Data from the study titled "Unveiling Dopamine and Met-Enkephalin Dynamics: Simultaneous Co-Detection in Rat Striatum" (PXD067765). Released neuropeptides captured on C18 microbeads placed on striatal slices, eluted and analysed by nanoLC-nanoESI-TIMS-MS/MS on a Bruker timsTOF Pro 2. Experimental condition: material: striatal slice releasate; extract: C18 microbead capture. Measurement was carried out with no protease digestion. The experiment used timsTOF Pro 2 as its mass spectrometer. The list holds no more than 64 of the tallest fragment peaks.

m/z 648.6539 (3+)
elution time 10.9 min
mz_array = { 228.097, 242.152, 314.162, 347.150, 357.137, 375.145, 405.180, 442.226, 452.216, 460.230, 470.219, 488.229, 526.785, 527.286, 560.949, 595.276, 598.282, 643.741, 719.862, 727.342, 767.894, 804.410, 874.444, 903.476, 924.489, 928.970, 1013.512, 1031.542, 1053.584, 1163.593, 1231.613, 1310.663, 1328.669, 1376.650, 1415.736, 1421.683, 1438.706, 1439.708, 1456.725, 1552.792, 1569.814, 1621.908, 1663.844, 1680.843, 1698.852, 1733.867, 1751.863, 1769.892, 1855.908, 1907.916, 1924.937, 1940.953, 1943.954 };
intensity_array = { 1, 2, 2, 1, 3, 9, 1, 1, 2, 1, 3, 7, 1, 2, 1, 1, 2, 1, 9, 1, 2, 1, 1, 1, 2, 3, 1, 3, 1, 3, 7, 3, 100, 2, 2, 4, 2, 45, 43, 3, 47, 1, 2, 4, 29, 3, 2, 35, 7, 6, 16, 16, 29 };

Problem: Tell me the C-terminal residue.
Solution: Glutamate, written E.

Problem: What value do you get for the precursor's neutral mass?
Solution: The m/z less the proton mass (1.00728), all multiplied by 3, is 1942.940 Da.

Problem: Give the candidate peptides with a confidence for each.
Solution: SSAEIQPAEQVRKDKEE
Confidence in the match: high, 99%

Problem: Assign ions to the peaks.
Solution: b3-H2O at 228.10, internal IQ at 242.15, a4 at 347.15, b4-H2O at 357.14, b4 at 375.15, internal AEIQ at 442.23, a5 at 460.23, b5-H2O at 470.22, b5 at 488.23, b6-H2O at 598.28, y12-H2O²⁺ at 719.86, y6 at 804.41, y7 at 903.48, y16²⁺ at 928.97, y8-H2O at 1013.51, y8 at 1031.54, y10 at 1231.61, y11-H2O at 1310.66, y11 at 1328.67, y12-H2O at 1438.71, y12-NH3 at 1439.71, y12 at 1456.73, y13-NH3 at 1552.79, y13 at 1569.81, y14-H2O at 1680.84, y14 at 1698.85, y15-H2O at 1751.86, y15 at 1769.89, precursor at 1943.95

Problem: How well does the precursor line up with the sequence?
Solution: m/z (calc) = 648.6605; error = -10.1 ppm.